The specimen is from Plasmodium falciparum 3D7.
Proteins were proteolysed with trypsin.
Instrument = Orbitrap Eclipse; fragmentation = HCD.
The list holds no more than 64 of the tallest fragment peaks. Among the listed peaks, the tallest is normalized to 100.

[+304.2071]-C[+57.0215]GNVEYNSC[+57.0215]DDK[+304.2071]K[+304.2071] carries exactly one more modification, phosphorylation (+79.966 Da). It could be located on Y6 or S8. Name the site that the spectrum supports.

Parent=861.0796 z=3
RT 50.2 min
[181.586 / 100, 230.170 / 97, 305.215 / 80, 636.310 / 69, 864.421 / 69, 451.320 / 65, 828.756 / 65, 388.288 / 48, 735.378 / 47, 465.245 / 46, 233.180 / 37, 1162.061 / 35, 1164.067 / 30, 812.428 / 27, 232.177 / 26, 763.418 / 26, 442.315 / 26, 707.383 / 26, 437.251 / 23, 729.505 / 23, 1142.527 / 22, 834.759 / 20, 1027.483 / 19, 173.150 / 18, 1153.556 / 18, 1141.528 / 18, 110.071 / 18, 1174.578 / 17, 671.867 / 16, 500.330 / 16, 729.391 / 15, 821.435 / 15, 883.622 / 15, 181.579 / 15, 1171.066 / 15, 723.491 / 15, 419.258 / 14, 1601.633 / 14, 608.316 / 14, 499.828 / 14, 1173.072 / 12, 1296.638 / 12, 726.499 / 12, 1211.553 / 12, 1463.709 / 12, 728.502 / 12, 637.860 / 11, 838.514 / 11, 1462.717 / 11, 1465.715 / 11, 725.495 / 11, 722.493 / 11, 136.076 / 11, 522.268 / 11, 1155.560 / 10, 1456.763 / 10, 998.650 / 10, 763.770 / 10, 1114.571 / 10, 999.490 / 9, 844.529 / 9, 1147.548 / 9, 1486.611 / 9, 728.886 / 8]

The residue carrying it is S8: [+304.2071]-C[+57.0215]GNVEYNS[+79.9663]C[+57.0215]DDK[+304.2071]K[+304.2071]. Checked against b6 at 1027.483 and b7 at 1141.528: S8 fits, no fit for Y6.

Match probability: 99%
Assignments:
451.320 y1
883.622 y2
442.315 y2 2+
998.650 y3
499.828 y3 2+
465.245 b1
522.268 b2
636.310 b3
735.378 b4
864.421 b5
1027.483 b6
1141.528 b7
671.867 y6-H3PO4 2+
1456.763 y7-H3PO4
728.886 y7-H3PO4 2+
437.251 a1
608.316 a3
707.383 a4
999.490 a6
136.076 imm(Y)
305.215 whole tag
500.330 y3 2+ iso1
1142.527 b7 iso1